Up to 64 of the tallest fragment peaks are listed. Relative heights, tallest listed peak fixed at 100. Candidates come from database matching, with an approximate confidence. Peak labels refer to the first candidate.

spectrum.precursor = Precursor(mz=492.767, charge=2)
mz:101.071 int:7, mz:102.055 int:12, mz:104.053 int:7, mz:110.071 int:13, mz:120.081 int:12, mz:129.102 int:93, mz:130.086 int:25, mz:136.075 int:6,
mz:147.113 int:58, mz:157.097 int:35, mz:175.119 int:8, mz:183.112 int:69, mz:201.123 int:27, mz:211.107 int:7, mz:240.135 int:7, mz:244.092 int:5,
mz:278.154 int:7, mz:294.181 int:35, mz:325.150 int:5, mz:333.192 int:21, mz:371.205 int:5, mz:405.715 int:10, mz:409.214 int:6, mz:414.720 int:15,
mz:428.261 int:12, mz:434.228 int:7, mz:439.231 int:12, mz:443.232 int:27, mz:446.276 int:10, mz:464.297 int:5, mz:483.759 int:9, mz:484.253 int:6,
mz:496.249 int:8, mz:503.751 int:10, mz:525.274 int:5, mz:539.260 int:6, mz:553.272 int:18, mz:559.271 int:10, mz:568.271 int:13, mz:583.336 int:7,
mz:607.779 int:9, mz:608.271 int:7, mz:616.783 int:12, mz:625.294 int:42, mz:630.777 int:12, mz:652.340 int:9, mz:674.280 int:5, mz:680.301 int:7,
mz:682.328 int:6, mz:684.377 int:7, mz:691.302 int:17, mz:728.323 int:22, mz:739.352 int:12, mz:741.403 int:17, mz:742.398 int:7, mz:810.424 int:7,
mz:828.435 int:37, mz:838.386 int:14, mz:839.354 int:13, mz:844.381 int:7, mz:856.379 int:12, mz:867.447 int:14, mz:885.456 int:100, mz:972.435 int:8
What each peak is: 110.071 imm. H; 129.102 a2+; 130.086 y1-NH3+; 147.113 y1+; 157.097 b2+; 333.192 y2+; 371.205 y6++; 405.715 y7-H2O++; 414.720 y7++; 434.228 y8-H2O++; 443.232 y8++; 446.276 y3+; 483.759 prec-H2O++; 484.253 prec-NH3++; 539.260 b6+; 583.336 y4+; 652.340 b7+; 684.377 y5+; 741.403 y6+; 810.424 y7-H2O+; 828.435 y7+; 867.447 y8-H2O+; 885.456 y8+
Call: VGSGTHLWK - near certain
Modifications: none; Elemental formula: C45H69N13O12; Explained intensity: 50%; Cleavages seen: 8 of 8; Order taken from the database: none

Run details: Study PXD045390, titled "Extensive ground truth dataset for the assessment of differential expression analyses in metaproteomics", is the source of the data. Peptides were generated by digestion with trypsin. Instrument: Orbitrap Exploris 480 (fragmentation by HCD).